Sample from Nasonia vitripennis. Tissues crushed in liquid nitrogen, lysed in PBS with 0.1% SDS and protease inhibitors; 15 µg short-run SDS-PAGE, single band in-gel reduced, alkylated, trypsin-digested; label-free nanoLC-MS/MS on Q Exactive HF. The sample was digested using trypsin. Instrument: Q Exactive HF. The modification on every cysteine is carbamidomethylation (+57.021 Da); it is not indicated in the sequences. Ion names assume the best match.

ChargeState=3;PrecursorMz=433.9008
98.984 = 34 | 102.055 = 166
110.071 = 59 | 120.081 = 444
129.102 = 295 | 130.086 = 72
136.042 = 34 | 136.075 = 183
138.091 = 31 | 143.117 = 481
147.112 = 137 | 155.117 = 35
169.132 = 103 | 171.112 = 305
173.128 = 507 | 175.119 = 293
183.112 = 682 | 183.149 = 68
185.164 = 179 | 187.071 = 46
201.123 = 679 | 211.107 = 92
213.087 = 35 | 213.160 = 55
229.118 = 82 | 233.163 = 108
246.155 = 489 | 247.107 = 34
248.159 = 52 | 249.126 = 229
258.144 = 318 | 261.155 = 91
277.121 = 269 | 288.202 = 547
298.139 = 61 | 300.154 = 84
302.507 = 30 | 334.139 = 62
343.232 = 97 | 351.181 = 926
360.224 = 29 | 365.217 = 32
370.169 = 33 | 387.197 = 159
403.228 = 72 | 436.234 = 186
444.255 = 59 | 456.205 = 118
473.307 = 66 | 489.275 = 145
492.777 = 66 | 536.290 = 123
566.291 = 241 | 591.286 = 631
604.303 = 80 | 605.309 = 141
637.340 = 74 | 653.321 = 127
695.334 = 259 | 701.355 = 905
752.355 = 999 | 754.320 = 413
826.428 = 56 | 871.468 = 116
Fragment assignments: 102.055 [a1], 175.119 [y1], 201.123 [a2], 211.107 [b2-H2O], 229.118 [b2], 246.155 [y2], 258.144 [int(SLG)], 298.139 [b3-H2O], 351.181 [y6++], 436.234 [y8++], 456.205 [int(PDKD)], 489.275 [y4], 492.777 [y9++], 536.290 [y10++], 604.303 [y5], 701.355 [y6], 871.468 [y8]
Proposed sequence: EVSLGIPDKDAR
Estimated probability: 0.99
Chemical formula: C55H94N16O20
Error: -1.9 ppm
Explained intensity: 36%
Backbone bonds with an ion: 8 of 11